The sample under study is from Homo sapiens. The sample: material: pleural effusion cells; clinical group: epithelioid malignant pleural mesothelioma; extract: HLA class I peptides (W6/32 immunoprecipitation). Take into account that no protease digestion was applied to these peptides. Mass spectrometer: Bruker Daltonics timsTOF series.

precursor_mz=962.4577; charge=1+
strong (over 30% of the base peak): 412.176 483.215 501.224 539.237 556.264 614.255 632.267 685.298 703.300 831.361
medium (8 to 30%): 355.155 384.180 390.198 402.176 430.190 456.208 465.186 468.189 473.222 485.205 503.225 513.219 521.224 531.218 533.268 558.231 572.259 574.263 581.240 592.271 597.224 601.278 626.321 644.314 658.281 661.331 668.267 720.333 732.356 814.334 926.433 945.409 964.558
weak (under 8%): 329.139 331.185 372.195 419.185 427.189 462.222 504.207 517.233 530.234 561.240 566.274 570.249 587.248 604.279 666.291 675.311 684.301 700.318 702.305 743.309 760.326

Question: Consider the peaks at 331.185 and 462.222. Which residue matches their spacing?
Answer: The gap comes to 131.037. The residue that fits is methionine (M), residue mass 131.040.

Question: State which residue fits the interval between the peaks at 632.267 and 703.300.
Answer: The interval measures 71.033 and matches alanine (A), residue mass 71.037.

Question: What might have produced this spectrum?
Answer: ETAQAMAQL [99%]

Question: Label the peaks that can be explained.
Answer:
mz,ion
501.22,b5
632.27,b6
703.30,b7
483.22,b5-H2O
831.36,b8
614.26,b6-H2O
685.30,b7-H2O
412.18,b4-H2O
945.41,p-NH3
402.18,int. AQAM
430.19,b4
661.33,y6
732.36,y7
644.31,y6-NH3
533.27,y5
814.33,b8-NH3
675.31,a7
462.22,y4
331.19,y3

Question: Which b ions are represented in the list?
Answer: b4, b5, b6, b7 and b8.